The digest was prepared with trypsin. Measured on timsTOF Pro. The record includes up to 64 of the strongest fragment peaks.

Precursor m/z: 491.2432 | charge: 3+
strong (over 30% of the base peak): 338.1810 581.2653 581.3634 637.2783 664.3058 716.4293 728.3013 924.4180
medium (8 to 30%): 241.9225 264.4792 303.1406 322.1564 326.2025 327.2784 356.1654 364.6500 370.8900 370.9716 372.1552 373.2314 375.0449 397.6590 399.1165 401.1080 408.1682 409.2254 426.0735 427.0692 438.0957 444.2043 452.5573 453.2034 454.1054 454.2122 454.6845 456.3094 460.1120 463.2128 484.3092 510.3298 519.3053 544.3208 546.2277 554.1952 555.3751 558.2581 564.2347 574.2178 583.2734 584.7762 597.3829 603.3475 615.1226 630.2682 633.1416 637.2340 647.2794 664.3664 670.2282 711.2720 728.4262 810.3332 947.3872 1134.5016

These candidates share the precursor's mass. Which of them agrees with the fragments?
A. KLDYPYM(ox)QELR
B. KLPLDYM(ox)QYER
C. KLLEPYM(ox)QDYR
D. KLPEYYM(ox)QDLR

Choice C, KLLEPYM(ox)QDYR.

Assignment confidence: near certain, 99%
What each peak is: 338.1810 -> y2, 453.2034 -> y3, 581.2653 -> y4, 728.3013 -> y5, 364.6500 -> y5(2+), 484.3092 -> b4, 581.3634 -> b5, 564.2347 -> y4-NH3, 664.3058 -> y5-CH4SO, 711.2720 -> y5-NH3, 924.4180 -> y7-CH4SO, 327.2784 -> a3